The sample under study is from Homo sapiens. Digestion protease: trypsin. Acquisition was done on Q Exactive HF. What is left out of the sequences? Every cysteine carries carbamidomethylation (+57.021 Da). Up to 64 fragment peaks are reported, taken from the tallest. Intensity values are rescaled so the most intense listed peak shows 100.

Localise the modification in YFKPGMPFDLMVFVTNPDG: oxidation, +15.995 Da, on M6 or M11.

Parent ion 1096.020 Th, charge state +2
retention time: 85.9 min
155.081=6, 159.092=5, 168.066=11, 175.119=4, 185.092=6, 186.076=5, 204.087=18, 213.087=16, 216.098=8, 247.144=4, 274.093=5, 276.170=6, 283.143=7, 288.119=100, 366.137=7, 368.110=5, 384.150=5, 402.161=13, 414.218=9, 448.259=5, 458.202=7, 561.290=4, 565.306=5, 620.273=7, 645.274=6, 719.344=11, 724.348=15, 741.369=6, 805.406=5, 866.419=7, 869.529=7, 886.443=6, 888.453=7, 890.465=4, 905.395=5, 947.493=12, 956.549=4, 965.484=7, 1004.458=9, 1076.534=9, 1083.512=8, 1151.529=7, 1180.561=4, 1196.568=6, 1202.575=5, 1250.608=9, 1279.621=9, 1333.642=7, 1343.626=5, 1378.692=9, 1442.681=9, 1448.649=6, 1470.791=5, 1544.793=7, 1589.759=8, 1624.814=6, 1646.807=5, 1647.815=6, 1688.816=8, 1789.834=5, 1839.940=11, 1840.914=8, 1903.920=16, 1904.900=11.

b6 at 724.348, b9 at 1083.512 and b10 at 1196.568: consistent with M11, not with M6. Position of the modification: M11. Written out: YFKPGMPFDLM[+15.9949]VFVTNPDG.

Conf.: 0.99
Ions assigned: y3 288.119; b16 1903.920; b6 724.348; y4 402.161; int. PFDLM[+15.9949]V 719.344; int. KPGM 414.218; b11-64 1279.621; b12-64 1378.692; b12 1442.681; b14 1688.816; b9 1083.512; b13 1589.759; int. PFDLM[+15.9949] 620.273; a2 283.143; b10 1196.568; int. PGMPFD 645.274; b15-18^2 886.443; b14-64 1624.814; b15 1789.834; y4-18 384.150; b11 1343.626